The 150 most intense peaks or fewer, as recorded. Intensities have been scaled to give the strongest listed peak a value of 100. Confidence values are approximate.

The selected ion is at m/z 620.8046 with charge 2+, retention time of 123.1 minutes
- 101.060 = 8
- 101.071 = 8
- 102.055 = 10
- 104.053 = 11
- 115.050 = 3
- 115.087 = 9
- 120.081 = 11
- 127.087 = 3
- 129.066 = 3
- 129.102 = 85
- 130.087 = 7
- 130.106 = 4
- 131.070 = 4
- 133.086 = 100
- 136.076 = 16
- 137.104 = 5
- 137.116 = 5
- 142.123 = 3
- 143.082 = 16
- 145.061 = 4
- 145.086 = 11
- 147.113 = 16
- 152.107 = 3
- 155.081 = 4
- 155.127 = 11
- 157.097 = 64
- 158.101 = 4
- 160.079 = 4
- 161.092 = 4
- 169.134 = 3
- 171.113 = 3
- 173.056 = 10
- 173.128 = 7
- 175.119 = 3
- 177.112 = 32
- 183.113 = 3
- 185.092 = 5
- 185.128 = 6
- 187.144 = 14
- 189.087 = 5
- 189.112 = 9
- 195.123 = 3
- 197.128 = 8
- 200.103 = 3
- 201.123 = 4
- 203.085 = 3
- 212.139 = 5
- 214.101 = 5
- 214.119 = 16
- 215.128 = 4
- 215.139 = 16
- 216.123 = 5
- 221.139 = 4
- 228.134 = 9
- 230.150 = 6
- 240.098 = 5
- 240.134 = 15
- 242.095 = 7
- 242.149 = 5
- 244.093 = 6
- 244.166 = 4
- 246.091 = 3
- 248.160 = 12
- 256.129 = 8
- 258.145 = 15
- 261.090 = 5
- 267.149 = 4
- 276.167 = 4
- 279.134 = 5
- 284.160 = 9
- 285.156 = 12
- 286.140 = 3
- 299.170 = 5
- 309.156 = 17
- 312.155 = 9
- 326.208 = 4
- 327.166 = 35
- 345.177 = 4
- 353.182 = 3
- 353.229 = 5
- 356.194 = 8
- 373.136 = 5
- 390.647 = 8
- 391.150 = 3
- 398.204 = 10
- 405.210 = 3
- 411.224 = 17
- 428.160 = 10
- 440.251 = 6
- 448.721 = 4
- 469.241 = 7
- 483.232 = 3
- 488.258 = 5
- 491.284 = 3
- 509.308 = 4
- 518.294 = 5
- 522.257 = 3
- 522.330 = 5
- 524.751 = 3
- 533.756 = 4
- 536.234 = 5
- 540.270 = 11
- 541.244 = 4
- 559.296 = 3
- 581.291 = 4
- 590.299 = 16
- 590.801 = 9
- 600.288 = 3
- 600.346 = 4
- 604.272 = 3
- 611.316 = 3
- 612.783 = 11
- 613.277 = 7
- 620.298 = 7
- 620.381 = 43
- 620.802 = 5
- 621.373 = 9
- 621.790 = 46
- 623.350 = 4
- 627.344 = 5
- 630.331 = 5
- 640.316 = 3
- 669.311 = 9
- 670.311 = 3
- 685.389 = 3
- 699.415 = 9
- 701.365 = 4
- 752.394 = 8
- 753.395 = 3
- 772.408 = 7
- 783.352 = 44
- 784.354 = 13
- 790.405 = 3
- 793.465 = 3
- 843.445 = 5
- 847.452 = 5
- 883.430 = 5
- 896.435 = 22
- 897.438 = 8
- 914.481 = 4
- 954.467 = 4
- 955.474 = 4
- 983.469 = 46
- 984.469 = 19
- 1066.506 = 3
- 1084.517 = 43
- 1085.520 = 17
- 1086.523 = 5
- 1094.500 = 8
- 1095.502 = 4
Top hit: (carb)-LTSLNEEYTK [99%]
PTMs: carbamylation on the N-terminus
Elemental formula: C53H85N13O21
Calculated mass: 1239.5983 Da
Mass error: -2.9 ppm
Explained intensity: 43%
Cleavages seen: 9 of 9
Organism: Homo sapiens
Order not shown by the fragments: none
Interpreted peaks: 102.06 Imm-E, 129.10 a1, 130.09 y1-NH3, 130.11 a1 M+1, 136.08 Imm-Y, 147.11 y1, 157.10 b1, 158.10 b1 M+1, 161.09 internal TS-CO, 173.13 internal SL-CO, 183.11 internal SL-H2O, 189.09 internal TS, 201.12 internal SL, 228.13 internal LN, 230.15 a2, 240.13 b2-H2O, 244.09 internal NE, 248.16 y2, 258.15 b2, 327.17 b3-H2O, 345.18 b3, 373.14 internal NEE, 411.22 y3, 440.25 b4-H2O, 448.72 y7²⁺, 483.23 y8-H2O²⁺, 522.26 y4-H2O, 533.76 y9-H2O²⁺, 540.27 y4, 620.80 p²⁺, 669.31 y5, 670.31 y5 M+1, 783.35 y6, 784.35 y6 M+1, 896.44 y7, 897.44 y7 M+1, 983.47 y8, 984.47 y8 M+1, 1066.51 y9-H2O, 1084.52 y9, 1085.52 y9 M+1, 1086.52 y9 M+2, 1094.50 b9, 1095.50 b9 M+1

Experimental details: The sample derives from Homo sapiens. Conditions of this sample: material: cells; strain: 143B.TK- and its rho0 derivative (mixed); method: SILAC labelling, Q Exactive; silac mix: rho0 cells versus parental 143B.TK- cells. Proteolysis: trypsin. Dissociation method: HCD.